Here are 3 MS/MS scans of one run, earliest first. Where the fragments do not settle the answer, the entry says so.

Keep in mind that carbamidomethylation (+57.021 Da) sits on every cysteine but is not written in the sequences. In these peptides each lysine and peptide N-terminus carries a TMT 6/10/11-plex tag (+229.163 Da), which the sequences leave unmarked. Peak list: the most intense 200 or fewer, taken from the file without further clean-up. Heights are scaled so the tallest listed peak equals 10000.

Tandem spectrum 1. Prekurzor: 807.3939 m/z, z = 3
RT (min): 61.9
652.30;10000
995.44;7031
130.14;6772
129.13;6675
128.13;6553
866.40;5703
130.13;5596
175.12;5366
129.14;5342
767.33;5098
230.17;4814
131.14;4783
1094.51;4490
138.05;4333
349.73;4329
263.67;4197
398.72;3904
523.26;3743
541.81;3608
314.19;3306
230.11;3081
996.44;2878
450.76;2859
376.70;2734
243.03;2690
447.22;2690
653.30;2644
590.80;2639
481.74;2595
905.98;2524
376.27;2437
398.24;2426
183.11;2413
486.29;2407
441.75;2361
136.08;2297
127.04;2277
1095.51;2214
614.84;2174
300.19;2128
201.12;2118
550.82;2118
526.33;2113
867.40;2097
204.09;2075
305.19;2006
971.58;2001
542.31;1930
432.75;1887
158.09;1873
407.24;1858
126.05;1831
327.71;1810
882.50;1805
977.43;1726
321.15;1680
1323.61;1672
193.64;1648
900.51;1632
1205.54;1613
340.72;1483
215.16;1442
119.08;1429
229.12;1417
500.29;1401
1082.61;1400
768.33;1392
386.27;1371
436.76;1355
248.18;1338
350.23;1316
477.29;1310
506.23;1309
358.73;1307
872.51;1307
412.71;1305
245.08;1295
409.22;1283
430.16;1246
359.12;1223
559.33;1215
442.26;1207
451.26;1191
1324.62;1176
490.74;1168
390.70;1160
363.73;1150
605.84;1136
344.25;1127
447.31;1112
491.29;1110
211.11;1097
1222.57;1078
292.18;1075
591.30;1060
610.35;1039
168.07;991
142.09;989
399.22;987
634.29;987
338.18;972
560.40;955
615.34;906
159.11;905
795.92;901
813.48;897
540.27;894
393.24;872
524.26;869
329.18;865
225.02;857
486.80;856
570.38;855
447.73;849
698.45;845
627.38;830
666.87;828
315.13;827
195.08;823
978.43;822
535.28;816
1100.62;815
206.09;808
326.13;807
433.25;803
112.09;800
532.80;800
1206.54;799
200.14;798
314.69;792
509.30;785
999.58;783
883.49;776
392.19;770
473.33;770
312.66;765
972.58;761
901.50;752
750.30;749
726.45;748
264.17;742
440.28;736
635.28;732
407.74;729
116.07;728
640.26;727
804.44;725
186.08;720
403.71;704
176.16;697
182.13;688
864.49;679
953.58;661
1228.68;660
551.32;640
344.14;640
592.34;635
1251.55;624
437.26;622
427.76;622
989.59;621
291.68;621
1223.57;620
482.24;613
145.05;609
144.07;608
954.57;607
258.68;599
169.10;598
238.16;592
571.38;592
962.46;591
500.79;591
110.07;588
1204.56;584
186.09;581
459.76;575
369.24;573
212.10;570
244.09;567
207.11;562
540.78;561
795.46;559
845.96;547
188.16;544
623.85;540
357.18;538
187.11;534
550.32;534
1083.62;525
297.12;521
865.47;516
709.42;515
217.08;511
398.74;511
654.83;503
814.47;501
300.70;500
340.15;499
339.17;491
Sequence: RAS[Phospho]TVSSVTQVEVDENAYR (0.95)
Peak assignments: 112.09 [imm(R-NH3)], 128.13 [reporter], 129.13 [reporter], 129.14 [reporter], 130.13 [reporter], 130.14 [reporter], 131.14 [reporter], 136.08 [imm(Y)], 158.09 [y1-NH3], 159.11 [int(VS-CO)], 169.10 [int(VS-H2O)], 175.12 [y1], 183.11 [int(TV-H2O)], 186.09 [int(NA)], 187.11 [int(VS)], 193.64 [b1^2], 201.12 [int(TV)], 211.11 [int(VE-H2O)], 212.10 [int(TQ-H2O)], 217.08 [int(DE-CO)], 229.12 [int(VE)], 230.11 [int(TQ)], 230.17 [tag ion], 244.09 [int(EN)], 245.08 [int(DE)], 263.67 [b3-H3PO4^2], 264.17 [b3-H3PO4^2 M+1], 297.12 [int(ENA-H2O)], 312.66 [b3^2], 314.19 [b4-H3PO4^2], 314.69 [b4-H3PO4^2 M+1], 315.13 [int(ENA)], 321.15 [y2-NH3], 326.13 [int(EVD-H2O)], 329.18 [int(VTQ)], 338.18 [y2], 339.17 [int(QVE-H2O)], 344.14 [int(EVD)], 357.18 [int(QVE)], 359.12 [int(DEN)], 363.73 [b5-H3PO4^2], 386.27 [b1], 392.19 [y3-NH3], 403.71 [b5-H2O^2], 407.24 [b6-H3PO4^2], 407.74 [b6-H3PO4^2 M+1], 409.22 [y3], 412.71 [b5^2], 430.16 [int(DENA)], 440.28 [b2-NH3], 447.22 [b6-H2O^2], 447.73 [b6-H2O^2 M+1], 450.76 [b7-H3PO4^2], 451.26 [b7-H3PO4^2 M+1], 490.74 [b7-H2O^2], 500.29 [b8-H3PO4^2], 500.79 [b8-H3PO4^2 M+1], 506.23 [y4-NH3], 523.26 [y4], 524.26 [y4 M+1], 526.33 [b3-H3PO4], 540.27 [b8-H2O^2], 540.78 [b8-H2O^2 M+1], 550.82 [b9-H3PO4^2], 551.32 [b9-H3PO4^2 M+1], 590.80 [b9-H2O^2], 591.30 [b9-H2O^2 M+1], 614.84 [b10-H3PO4^2], 615.34 [b10-H3PO4^2 M+1], 627.38 [b4-H3PO4], 634.29 [y5-H2O], 635.28 [y5-NH3], 652.30 [y5], 653.30 [y5 M+1], 654.83 [b10-H2O^2], 726.45 [b5-H3PO4], 750.30 [y6-NH3], 767.33 [y6], 768.33 [y6 M+1], 813.48 [b6-H3PO4], 866.40 [y7], 867.40 [y7 M+1], 900.51 [b7-H3PO4], 901.50 [b7-H3PO4 M+1], 977.43 [y8-H2O], 978.43 [y8-H2O M+1], 995.44 [y8], 996.44 [y8 M+1], 999.58 [b8-H3PO4], 1094.51 [y9], 1095.51 [y9 M+1], 1100.62 [b9-H3PO4], 1204.56 [y10-H2O], 1205.54 [y10-NH3], 1206.54 [y10-NH3 M+1], 1222.57 [y10], 1223.57 [y10 M+1], 1228.68 [b10-H3PO4], 1323.61 [y11], 1324.62 [y11 M+1]

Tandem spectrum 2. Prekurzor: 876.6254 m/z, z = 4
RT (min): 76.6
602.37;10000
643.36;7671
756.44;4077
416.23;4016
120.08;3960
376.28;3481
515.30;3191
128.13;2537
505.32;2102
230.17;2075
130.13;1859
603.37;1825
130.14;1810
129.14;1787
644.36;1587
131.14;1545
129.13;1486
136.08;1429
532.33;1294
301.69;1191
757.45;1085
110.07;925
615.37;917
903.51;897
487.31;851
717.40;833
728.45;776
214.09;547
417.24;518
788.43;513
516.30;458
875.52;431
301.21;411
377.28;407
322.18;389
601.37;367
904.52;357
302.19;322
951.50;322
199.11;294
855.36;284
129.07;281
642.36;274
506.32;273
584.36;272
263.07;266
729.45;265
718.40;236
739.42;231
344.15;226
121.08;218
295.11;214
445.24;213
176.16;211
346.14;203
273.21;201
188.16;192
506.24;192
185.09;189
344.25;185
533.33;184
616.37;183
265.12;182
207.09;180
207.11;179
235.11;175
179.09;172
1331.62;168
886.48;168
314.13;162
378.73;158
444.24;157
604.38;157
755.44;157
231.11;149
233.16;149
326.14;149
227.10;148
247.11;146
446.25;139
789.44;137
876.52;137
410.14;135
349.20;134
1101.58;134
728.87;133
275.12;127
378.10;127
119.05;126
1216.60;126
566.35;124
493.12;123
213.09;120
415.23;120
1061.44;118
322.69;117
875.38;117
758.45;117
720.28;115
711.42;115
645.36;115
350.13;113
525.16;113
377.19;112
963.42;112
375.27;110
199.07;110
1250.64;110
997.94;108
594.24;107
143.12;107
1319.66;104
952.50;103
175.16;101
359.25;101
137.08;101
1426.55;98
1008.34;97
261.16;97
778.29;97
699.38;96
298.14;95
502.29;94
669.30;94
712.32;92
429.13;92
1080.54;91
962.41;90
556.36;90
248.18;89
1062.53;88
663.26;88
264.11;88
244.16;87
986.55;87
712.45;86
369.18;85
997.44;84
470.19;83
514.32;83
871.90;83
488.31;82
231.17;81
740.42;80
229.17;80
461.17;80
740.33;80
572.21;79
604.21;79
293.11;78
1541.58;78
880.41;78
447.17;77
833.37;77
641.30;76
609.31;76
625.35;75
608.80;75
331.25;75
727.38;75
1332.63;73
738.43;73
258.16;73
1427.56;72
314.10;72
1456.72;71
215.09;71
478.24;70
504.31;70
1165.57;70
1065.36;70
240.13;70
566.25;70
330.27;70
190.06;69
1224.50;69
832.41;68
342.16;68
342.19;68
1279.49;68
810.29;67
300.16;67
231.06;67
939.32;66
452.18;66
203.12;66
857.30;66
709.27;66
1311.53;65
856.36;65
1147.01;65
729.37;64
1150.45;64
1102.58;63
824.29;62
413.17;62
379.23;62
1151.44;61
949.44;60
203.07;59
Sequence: ADVQLFM[Oxidation]DDDS[Phospho]YSHHS[Phospho]GLEYADPEK (0.40); or ADVQLFM[Oxidation]DDDSYS[Phospho]HHS[Phospho]GLEYADPEK (0.30); or ADVQLFM[Oxidation]DDDSY[Phospho]SHHS[Phospho]GLEYADPEK (0.25)
Localization is not certain.
Peak assignments (best match): 110.07 [imm(H)], 120.08 [imm(F)], 121.08 [imm(F) M+1], 128.13 [reporter], 129.13 [reporter], 129.14 [reporter], 130.13 [reporter], 130.14 [reporter], 131.14 [reporter], 136.08 [imm(Y)], 137.08 [imm(Y) M+1], 185.09 [int(DP-CO)], 199.11 [int(PE-CO)], 203.07 [int(DD-CO)], 207.11 [int(YA-CO)], 213.09 [int(DP)], 227.10 [int(PE)], 230.17 [tag ion], 231.06 [int(DD)], 231.17 [tag ion M+1], 233.16 [int(LF-CO)], 235.11 [int(YA)], 244.16 [y2-H2O^2], 261.16 [int(LF)], 263.07 [int(M[Oxidation]D)], 265.12 [int(EY-CO)], 273.21 [a1], 275.12 [int(HH)], 293.11 [int(EY)], 295.11 [int(FM[Oxidation])], 300.16 [int(GLE)], 301.21 [b1], 301.69 [y3^2], 302.19 [y3^2 M+1], 350.13 [int(YAD)], 359.25 [y1-NH3], 376.28 [y1], 377.28 [y1 M+1], 378.10 [int(M[Oxidation]DD)], 410.14 [int(FM[Oxidation]D)], 413.17 [int(ADPE)], 416.23 [b2], 417.24 [b2 M+1], 487.31 [a3], 488.31 [a3 M+1], 493.12 [int(M[Oxidation]DDD)], 505.32 [y2], 506.32 [y2 M+1], 515.30 [b3], 516.30 [b3 M+1], 525.16 [int(FM[Oxidation]DD)], 584.36 [y3-H2O], 602.37 [y3], 603.37 [y3 M+1], 604.38 [y3 M+2], 615.37 [a4], 616.37 [a4 M+1], 625.35 [b4-H2O], 643.36 [b4], 644.36 [b4 M+1], 645.36 [b4 M+2], 699.38 [y4-H2O], 717.40 [y4], 718.40 [y4 M+1], 728.45 [a5], 728.87 [y11-H3PO4^2], 729.37 [y11-H3PO4^2 M+1], 729.45 [a5 M+1], 738.43 [b5-H2O], 739.42 [b5-NH3], 740.42 [b5-NH3 M+1], 756.44 [b5], 757.45 [b5 M+1], 758.45 [b5 M+2], 788.43 [y5], 789.44 [y5 M+1], 875.52 [a6], 876.52 [a6 M+1], 886.48 [b6-NH3], 903.51 [b6], 904.52 [b6 M+1], 951.50 [y6], 952.50 [y6 M+1], 986.55 [b7-CH4SO], 1062.53 [y7-H2O], 1080.54 [y7], 1101.58 [b8-CH4SO], 1102.58 [b8-CH4SO M+1], 1165.57 [b8], 1216.60 [b9-CH4SO], 1250.64 [y9], 1319.66 [y10-H3PO4], 1331.62 [b10-CH4SO], 1332.63 [b10-CH4SO M+1], 1456.72 [y11-H3PO4]

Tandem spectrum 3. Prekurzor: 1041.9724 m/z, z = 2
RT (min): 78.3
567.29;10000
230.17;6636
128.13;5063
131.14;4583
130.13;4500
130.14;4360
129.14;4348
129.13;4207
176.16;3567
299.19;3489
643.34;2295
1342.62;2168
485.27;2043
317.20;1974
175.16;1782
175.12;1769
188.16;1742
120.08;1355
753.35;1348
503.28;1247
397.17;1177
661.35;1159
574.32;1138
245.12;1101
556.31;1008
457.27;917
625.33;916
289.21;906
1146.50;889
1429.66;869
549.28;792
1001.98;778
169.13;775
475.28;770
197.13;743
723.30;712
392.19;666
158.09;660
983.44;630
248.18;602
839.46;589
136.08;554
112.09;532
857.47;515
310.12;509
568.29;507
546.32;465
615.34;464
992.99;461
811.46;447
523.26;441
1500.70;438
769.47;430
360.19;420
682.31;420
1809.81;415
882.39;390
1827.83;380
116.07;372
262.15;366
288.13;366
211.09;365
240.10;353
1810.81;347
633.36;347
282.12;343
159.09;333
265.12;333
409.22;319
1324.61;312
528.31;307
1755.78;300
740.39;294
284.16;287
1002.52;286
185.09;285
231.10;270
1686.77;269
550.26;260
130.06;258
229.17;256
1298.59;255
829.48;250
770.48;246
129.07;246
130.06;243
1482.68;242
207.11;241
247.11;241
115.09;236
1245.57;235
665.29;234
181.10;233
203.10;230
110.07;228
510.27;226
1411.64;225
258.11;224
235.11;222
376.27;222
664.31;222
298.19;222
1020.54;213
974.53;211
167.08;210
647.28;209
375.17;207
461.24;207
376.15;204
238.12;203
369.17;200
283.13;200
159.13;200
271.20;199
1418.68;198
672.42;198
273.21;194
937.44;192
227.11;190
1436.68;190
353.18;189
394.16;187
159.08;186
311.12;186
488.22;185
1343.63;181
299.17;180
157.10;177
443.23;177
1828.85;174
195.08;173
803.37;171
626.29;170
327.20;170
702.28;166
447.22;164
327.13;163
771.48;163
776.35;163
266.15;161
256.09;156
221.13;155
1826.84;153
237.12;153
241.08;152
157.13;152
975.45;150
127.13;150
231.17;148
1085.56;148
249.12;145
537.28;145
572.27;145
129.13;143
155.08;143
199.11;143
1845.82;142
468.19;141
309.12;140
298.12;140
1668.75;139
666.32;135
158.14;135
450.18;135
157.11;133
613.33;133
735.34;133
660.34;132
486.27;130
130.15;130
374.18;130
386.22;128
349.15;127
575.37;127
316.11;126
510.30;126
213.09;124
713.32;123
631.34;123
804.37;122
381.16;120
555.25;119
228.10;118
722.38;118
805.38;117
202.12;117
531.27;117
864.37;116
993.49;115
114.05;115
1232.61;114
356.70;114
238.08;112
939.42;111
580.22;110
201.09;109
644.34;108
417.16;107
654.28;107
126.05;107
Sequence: S[Phospho]WASPVYTEADGTFSR (0.85); or SWAS[Phospho]PVYTEADGTFSR (0.15)
Localization is not certain.
Peak assignments (best match): 112.09 [imm(R-NH3)], 120.08 [imm(F)], 127.13 [reporter], 128.13 [reporter], 129.13 [reporter], 129.13 [reporter], 129.14 [reporter], 130.13 [reporter], 130.14 [reporter], 130.15 [reporter], 131.14 [reporter], 136.08 [imm(Y)], 157.10 [int(SP-CO)], 157.11 [y1-H2O], 158.09 [y1-NH3], 159.08 [int(AS)], 159.09 [imm(W)], 167.08 [int(SP-H2O)], 169.13 [int(PV-CO)], 175.12 [y1], 185.09 [int(SP)], 197.13 [int(PV)], 201.09 [int(EA)], 203.10 [int(TE-CO)], 207.11 [int(FS-CO)], 213.09 [int(TE-H2O)], 221.13 [int(TF-CO)], 230.17 [tag ion], 231.10 [int(TE)], 231.17 [tag ion M+1], 235.11 [int(FS)], 237.12 [int(YT-CO)], 245.12 [y2-NH3], 247.11 [int(YT-H2O)], 249.12 [int(TF)], 262.15 [y2], 265.12 [int(YT)], 266.15 [int(SPV-H2O)], 284.16 [int(SPV)], 316.11 [int(EAD)], 360.19 [int(PVY)], 369.17 [a1], 376.15 [int(YTE-H2O)], 392.19 [y3-NH3], 394.16 [int(YTE)], 397.17 [b1], 409.22 [y3], 417.16 [int(TEAD)], 447.22 [int(SPVY)], 461.24 [int(PVYT)], 485.27 [b2-H3PO4], 486.27 [b2-H3PO4 M+1], 510.27 [y4], 549.28 [y5-H2O], 550.26 [y5-NH3], 555.25 [a2], 556.31 [b3-H3PO4], 567.29 [y5], 568.29 [y5 M+1], 626.29 [a3], 643.34 [b4-H3PO4], 644.34 [b4-H3PO4 M+1], 654.28 [b3], 664.31 [y6-H2O], 665.29 [y6-NH3], 682.31 [y6], 723.30 [b4-H2O], 735.34 [y7-H2O], 740.39 [b5-H3PO4], 753.35 [y7], 839.46 [b6-H3PO4], 882.39 [y8], 937.44 [b6], 983.44 [y9], 992.99 [precursor-H3PO4^2], 993.49 [precursor-H3PO4^2 M+1], 1002.52 [b7-H3PO4], 1146.50 [y10], 1232.61 [b9-H3PO4], 1245.57 [y11], 1324.61 [y12-H2O], 1342.62 [y12], 1343.63 [y12 M+1], 1411.64 [y13-H2O], 1418.68 [b11-H3PO4], 1429.66 [y13], 1482.68 [y14-H2O], 1500.70 [y14], 1668.75 [y15-H2O], 1686.77 [y15]

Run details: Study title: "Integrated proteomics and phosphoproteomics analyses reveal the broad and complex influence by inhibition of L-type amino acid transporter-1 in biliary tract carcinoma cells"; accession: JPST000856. Sample origin: Homo sapiens. The sample: strain: KKU-213; material: biliary tract cancer cells; extract: IMAC phosphopeptide enrichment. Proteins were digested with trypsin. Instrument | Q Exactive.